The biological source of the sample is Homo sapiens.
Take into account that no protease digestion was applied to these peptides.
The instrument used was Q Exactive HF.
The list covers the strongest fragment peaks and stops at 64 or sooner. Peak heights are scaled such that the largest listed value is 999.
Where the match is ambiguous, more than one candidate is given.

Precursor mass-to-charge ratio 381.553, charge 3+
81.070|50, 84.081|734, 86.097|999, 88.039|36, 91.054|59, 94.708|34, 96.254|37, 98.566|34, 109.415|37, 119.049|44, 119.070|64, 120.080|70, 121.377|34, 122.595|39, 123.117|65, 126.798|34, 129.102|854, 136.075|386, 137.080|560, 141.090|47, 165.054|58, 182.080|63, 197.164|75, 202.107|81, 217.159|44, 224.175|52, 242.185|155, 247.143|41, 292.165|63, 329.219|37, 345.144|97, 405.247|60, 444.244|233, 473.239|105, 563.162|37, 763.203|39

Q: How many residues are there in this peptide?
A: 9 residues in total.

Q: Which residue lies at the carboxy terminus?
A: Y, that is, tyrosine.

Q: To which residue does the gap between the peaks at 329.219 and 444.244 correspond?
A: A residue mass of 115.027, that of aspartate (D), matches the observed gap of 115.025.

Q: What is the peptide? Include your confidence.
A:
1. KLSDLLKYY - confident

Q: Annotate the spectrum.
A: 84.081 Imm-K-NH3 | 86.097 Imm-L/I | 88.039 Imm-D | 136.075 Imm-Y | 182.080 y1+ | 224.175 b2-H2O+ | 242.185 b2+ | 329.219 b3+ | 345.144 y2+ | 405.247 internal LKY | 444.244 b4+ | 473.239 y3+

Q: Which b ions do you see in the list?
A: b2, b3 and b4.